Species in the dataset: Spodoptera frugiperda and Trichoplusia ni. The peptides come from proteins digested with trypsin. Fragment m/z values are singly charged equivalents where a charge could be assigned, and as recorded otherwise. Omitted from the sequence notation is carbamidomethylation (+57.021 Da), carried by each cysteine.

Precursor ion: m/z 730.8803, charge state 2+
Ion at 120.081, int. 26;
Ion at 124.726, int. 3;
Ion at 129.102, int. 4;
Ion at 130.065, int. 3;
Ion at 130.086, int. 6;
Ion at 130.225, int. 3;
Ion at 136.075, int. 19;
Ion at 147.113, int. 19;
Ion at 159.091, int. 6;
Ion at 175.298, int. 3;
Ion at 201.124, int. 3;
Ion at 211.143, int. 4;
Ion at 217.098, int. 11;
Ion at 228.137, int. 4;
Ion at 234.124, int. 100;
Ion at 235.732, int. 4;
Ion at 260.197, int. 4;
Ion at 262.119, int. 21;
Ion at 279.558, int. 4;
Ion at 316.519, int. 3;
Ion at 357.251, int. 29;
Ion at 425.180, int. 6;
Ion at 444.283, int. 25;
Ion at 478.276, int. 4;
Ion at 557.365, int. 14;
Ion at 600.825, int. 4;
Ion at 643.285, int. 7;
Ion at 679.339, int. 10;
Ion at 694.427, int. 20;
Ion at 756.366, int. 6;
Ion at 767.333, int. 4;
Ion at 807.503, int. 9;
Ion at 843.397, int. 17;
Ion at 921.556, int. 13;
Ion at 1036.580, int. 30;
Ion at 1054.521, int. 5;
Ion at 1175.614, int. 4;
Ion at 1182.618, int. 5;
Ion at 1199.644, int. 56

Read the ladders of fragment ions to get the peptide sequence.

Neutral mass 1459.746 Da (precursor m/z 730.8803, 2+).

y ions read from the C-terminal end; the starting point is water plus a proton (19.018):
y1 147.113: +128.095 = K
y2 260.197: +113.084 = L/I
y3 357.251: +97.054 = P
y4 444.283: +87.032 = S
y5 557.365: +113.082 = L/I
y6 694.427: +137.062 = H
y7 807.503: +113.076 = L/I
y8 921.556: +114.053 = N
y9 1036.580: +115.024 = D
y10 1199.644: +163.064 = Y
Last y ion to whole peptide (MH+): 261.11 = a mass that would fit F + N

We read the b series from the N-terminus, starting from a proton (1.007):
b2 262.119: +261.112 = a mass that would fit F + N
b3 425.180: +163.061 = Y
b ion 767.333: +342.153 = an unread stretch

That gives <261.112>YDNLHLSPLK; these steps do not settle the rest. L stands for leucine or isoleucine, which have the same mass.

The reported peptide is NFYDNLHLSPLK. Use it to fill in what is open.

261.112: NF, 261.111 by calculation
Peptide mass: 1459.746 Da (calculated).

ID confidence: very high
Marked peaks: 234.124: a2 | 1199.644: y10 | 1036.580: y9 | 357.251: y3 | 120.081: imm. F | 444.283: y4 | 262.119: b2 | 694.427: y6 | 136.075: imm. Y | 147.113: y1 | 557.365: y5 | 921.556: y8 | 807.503: y7 | 130.086: y1-NH3 | 425.180: b3 | 1182.618: y10-NH3 | 478.276: internal NLHL | 228.137: internal NL | 767.333: b6 | 260.197: y2 | 211.143: internal PL | 129.102: y1-H2O | 201.124: internal LS